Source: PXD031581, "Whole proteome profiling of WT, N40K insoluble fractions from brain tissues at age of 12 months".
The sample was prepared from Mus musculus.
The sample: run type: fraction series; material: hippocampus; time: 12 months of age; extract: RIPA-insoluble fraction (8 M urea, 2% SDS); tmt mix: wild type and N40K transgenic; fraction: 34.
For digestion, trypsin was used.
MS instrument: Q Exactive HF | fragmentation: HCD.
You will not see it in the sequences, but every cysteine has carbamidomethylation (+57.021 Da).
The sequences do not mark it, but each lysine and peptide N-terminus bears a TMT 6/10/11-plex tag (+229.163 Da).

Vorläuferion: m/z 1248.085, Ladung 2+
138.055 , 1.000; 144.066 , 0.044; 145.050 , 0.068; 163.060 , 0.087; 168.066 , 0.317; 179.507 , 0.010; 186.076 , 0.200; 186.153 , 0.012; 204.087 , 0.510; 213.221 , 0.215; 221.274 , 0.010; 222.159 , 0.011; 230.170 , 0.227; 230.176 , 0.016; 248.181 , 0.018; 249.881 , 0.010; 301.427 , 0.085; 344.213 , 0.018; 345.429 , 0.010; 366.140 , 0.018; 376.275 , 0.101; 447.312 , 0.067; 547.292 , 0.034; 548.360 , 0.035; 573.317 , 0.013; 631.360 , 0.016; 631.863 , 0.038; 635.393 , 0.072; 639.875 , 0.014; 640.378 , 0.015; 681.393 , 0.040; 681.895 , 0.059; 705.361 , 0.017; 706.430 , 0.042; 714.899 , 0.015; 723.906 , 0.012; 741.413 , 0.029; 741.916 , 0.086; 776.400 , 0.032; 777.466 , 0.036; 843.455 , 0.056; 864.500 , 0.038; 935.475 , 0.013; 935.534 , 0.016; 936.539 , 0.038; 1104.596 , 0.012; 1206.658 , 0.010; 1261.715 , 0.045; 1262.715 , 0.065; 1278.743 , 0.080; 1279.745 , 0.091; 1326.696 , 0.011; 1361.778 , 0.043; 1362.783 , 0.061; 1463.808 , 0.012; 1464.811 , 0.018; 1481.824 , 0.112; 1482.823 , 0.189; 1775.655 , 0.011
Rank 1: N[+1216.4229]ASAASTAK (probable, 90%)
Formula: C94[13C]8H173N15[15N]2O53
Monoisotopic mass: 2494.1574 Da
Intensity explained: 72%
Bonds covered: 8 of 8
Protein's organism: Mus musculus
Neutral mass: 2494.155 Da
Annotation: ox HexNAc fragment (138.055); ox HexNAc fragment (144.066); ox HexNAc-2H2O (168.066); ox HexNAc-H2O (186.076); ox HexNAc (204.087); whole tag (230.170); b1 (344.213); ox HexHexNAc (366.140); y1 (376.275); y2 (447.312); y3 (548.360); b4 (573.317); y4 (635.393); Y0²⁺ (639.875); Y0²⁺ 13C (640.378); y5 (706.430); Y1²⁺ (741.413); y6 (777.466); y7 (864.500); y8 (935.534); Y0 (1278.743); Y0 13C (1279.745); Y1 (1481.824); Y1 13C (1482.823)